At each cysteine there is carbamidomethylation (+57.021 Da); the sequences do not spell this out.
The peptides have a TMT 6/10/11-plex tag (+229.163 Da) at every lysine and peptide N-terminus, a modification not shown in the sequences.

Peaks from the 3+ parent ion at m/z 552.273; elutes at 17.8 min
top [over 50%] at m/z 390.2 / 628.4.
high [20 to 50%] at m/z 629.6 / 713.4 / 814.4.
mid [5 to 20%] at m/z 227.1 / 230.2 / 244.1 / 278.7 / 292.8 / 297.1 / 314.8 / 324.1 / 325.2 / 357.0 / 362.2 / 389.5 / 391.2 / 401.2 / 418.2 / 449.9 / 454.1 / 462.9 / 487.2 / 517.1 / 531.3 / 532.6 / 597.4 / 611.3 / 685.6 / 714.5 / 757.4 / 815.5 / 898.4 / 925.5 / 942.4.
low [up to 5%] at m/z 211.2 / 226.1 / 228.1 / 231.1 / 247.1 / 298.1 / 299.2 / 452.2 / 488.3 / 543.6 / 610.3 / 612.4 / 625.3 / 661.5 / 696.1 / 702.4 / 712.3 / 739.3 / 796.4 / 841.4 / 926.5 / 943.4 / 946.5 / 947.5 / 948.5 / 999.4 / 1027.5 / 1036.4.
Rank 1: CPPEQGEPLNER
Confidence in the match: firm, 99%
Intensity explained: 72% | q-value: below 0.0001 | Observed mass: 1653.797 Da | Residues whose order the peaks leave open: P3-E4, N10-R12
Annotation:
  244.1 b2(2+)
  314.8 y5(2+)
  362.2 a1
  390.2 b1
  391.2 b1 M+1
  401.2 y3-NH3
  418.2 y3
  449.9 b6(2+)
  487.2 b2
  488.3 b2 M+1
  531.3 y4
  611.3 y5-NH3
  612.4 y5-NH3 M+1
  628.4 y5
  629.6 y5 M+1
  713.4 b4
  714.5 b4 M+1
  757.4 y6
  796.4 y7-H2O
  814.4 y7
  815.5 y7 M+1
  841.4 b5
  898.4 b6
  925.5 y8-NH3
  926.5 y8-NH3 M+1
  942.4 y8
  943.4 y8 M+1
  1027.5 b7

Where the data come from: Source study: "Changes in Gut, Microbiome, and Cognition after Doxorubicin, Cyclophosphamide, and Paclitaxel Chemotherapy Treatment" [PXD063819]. Species: Mus musculus. Protease used: trypsin. These spectra were measured on Orbitrap Eclipse. Fragment m/z values are accurate only to about 0.5.